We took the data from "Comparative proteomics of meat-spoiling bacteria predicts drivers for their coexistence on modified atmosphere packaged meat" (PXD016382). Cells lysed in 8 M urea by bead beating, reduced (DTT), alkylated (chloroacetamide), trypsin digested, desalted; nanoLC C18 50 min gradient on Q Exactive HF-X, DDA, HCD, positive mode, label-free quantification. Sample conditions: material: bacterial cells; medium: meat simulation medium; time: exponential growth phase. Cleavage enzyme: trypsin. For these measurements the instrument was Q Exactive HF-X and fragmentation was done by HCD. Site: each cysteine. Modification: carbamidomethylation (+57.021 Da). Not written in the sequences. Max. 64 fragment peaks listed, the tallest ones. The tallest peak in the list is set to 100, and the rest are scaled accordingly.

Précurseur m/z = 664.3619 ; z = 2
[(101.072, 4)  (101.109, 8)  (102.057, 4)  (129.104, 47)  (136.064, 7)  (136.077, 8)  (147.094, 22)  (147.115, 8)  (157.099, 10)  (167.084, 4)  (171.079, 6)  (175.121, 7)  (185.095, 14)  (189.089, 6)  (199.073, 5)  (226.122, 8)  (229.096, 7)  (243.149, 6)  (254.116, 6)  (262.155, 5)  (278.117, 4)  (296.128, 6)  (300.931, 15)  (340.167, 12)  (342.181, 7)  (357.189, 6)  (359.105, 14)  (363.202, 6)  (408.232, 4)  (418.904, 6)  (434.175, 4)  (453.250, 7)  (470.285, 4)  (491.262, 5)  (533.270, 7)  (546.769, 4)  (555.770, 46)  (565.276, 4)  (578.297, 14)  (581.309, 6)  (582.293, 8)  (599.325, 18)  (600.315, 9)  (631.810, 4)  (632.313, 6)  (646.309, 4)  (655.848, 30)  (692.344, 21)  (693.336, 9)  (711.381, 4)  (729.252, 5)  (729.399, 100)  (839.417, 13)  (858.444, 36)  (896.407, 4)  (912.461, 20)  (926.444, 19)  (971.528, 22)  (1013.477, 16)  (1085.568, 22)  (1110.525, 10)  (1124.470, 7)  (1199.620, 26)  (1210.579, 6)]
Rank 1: KNNLEPVSSSPR - 99%
Modifications: none
Theoretical neutral mass: 1326.6892 Da
Precursor mass error: +15.1 ppm
Intensity explained: 49%
Protein: Cell envelope-related function transcriptional attenuator common domain-containing protein (CKN69_00300, A0A5F0MH90)
Residues: 5-16
Organism: Carnobacterium divergens
Stretches of unproven order: P6-V7, S8-P11
Annotation: y1 = 175.121; y5 = 533.270; y7 = 729.399; y8 = 858.444; y9 = 971.528; y10 = 1085.568; y11 = 1199.620; y11(2+) = 600.315; b2 = 243.149; b3 = 357.189; b4 = 470.285; b5 = 599.325; y3-NH3 = 342.181; y7-H2O = 711.381; b2-NH3 = 226.122; b3-NH3 = 340.167; b4-NH3 = 453.250; b5-H2O = 581.309; b5-NH3 = 582.293; a1 = 101.109; parent-NH3(2+) = 655.848; int(SP-CO) = 157.099; int(SP-H2O) = 167.084; int(SP) = 185.095; int(NN) = 229.096; imm(E) = 102.057
Probably co-isolated: ESPSSFNSQTSR (2+), giving y2 = 262.155; y3 = 363.202; y4 = 491.262; y5 = 578.297; y6 = 692.344; y7 = 839.417; y8 = 926.444; y9 = 1013.477